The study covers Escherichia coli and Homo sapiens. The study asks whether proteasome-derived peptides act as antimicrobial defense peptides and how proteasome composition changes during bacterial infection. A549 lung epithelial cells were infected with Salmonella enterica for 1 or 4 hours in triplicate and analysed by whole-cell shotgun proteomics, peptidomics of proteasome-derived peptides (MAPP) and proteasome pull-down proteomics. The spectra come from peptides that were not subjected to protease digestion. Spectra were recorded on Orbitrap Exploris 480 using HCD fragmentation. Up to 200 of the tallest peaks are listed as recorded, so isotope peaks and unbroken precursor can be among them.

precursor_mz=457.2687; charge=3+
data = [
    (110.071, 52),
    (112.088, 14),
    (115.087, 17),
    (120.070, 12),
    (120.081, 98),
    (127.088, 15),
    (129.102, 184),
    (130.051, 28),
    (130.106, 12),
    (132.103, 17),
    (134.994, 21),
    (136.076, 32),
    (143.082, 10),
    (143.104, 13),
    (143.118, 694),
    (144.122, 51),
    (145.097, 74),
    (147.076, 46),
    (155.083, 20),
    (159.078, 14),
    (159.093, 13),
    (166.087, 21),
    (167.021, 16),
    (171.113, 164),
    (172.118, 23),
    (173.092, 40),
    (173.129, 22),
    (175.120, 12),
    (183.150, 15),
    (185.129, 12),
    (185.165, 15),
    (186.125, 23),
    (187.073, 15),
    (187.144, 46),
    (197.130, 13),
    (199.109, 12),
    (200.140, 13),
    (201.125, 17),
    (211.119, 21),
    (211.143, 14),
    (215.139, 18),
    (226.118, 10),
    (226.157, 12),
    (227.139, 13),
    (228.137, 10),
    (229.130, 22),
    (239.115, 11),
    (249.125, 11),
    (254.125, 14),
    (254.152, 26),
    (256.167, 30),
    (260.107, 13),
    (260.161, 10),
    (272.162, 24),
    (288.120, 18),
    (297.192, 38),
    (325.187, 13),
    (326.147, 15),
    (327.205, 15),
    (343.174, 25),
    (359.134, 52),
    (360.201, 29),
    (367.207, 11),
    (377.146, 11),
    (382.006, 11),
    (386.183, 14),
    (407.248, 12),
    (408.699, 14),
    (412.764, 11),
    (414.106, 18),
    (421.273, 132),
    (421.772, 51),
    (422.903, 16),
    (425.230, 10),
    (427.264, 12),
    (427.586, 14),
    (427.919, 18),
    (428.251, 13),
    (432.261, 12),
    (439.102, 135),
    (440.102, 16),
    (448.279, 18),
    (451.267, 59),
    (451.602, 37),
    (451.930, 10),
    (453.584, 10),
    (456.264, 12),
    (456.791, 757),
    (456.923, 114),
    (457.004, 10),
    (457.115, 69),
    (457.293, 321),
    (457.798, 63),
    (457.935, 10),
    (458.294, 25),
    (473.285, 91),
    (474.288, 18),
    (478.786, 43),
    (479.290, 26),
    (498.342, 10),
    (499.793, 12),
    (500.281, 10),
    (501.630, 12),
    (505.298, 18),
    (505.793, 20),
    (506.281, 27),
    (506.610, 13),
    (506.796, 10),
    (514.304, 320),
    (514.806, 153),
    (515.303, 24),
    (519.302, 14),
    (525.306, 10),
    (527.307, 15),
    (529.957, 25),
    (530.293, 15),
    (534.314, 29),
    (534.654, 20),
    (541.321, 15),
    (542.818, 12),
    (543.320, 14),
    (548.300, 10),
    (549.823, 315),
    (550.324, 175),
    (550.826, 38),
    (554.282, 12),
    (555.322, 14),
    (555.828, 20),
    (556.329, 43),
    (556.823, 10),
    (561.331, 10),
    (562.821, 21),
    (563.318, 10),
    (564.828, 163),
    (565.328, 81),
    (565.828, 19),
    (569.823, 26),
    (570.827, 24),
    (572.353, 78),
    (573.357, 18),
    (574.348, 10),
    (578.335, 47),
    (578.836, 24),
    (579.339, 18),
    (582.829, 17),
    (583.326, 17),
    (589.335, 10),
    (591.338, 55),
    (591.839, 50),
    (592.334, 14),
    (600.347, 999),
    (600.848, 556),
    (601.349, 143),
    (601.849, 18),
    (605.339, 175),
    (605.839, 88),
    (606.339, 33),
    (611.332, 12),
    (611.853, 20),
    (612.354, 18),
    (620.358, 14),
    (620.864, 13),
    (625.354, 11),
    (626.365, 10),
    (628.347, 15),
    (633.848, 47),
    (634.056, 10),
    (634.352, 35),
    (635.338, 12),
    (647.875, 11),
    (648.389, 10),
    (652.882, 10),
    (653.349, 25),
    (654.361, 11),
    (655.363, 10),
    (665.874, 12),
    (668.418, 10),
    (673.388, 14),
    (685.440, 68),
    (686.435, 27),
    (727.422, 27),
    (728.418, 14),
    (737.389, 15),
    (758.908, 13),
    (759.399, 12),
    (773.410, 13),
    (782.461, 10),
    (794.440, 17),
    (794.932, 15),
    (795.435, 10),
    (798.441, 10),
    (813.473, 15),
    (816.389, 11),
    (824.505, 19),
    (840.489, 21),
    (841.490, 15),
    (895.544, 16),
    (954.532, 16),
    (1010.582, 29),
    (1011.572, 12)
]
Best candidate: GLTADARIVINRA - 0.98
PTMs: none
Molecular formula: C58H104N20O18
Calculated monoisotopic mass: 1368.7837 Da
Precursor error: +0.4 ppm
Protein: Proteasome subunit alpha type-7 (PSMA7, O14818)
Species: Homo sapiens
Measured neutral mass: 1368.784 Da
Identified fragments:
360.201  y(3)+
473.285  y(4)+
572.353  y(5)+
685.440  y(6)+
421.273  y(7)++
514.304  y(9)++
549.823  y(10)++
600.347  y(11)++
171.113  b(2)+
272.162  b(3)+
798.441  b(8)+
1010.582  b(10)+
505.793  b(10)++
562.821  b(11)++
229.130  y(2)-NH3+
343.174  y(3)-NH3+
555.322  y(5)-NH3+
668.418  y(6)-NH3+
824.505  y(7)-NH3+
412.764  y(7)-NH3++
895.544  y(8)-NH3+
448.279  y(8)-NH3++
505.298  y(9)-H2O++
591.338  y(11)-H2O++
647.875  y(12)-H2O++
254.152  b(3)-H2O+
325.187  b(4)-H2O+
143.118  a(2)+
451.267  prec-H2O+++
145.097  TA-CO internal
155.083  TA-H2O internal
159.078  AD-CO internal
173.092  TA internal
187.073  AD internal
187.144  LT-CO internal
197.130  LT-H2O internal
215.139  LT internal
288.120  TAD internal
327.205  VIN internal
112.088  Imm-R-NH3
144.122  a(2)+ iso1
172.118  b(2)+ iso1
421.772  y(7)++ iso1
451.602  prec-H2O+++ iso1
474.288  y(4)+ iso1
514.806  y(9)++ iso1
515.303  y(9)++ iso2
550.324  y(10)++ iso1
550.826  y(10)++ iso2
563.318  b(11)++ iso1
573.357  y(5)+ iso1
591.839  y(11)-H2O++ iso1
600.848  y(11)++ iso1
601.349  y(11)++ iso2
601.849  y(11)++ iso3